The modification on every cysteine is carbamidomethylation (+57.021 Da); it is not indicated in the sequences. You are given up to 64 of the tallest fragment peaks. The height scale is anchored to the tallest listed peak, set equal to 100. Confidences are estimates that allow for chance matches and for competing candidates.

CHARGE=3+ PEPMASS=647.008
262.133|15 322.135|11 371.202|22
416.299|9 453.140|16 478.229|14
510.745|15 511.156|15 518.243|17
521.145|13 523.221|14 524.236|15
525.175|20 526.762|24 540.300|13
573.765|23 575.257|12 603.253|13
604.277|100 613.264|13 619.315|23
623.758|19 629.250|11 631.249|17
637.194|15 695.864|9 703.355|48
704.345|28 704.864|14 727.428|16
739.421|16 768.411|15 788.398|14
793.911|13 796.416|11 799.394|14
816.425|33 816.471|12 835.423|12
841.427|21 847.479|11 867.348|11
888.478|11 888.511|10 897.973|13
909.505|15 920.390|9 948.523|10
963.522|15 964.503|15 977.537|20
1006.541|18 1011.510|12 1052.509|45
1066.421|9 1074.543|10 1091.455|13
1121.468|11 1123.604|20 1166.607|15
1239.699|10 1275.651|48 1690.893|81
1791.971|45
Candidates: {"FTVDRPFLFLVYEHR": 0.99}
Backbone bonds with an ion: 8 of 14; Organism: Mus musculus
Matched peaks: 604.277 (y4); 703.355 (y5 +V); 816.425 (y6 +L); 963.522 (y7 +F); 796.416 (y12^2); 1690.893 (y13 +V); 1791.971 (y14 +T); 619.315 (b5); 1123.604 (b9); 799.394 (y6-17); 371.202 (VDR internal)

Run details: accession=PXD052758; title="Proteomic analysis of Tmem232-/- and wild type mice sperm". organism=Mus musculus. Sample details: material: sperm from caudal epididymis; time: 8 weeks old; multiplexed genotypes: Tmem232 knockout and wild type. The digest was prepared with trypsin. What were the spectra measured on? timsTOF Pro. The software merged each recognised isotope cluster into one peak at charge 1.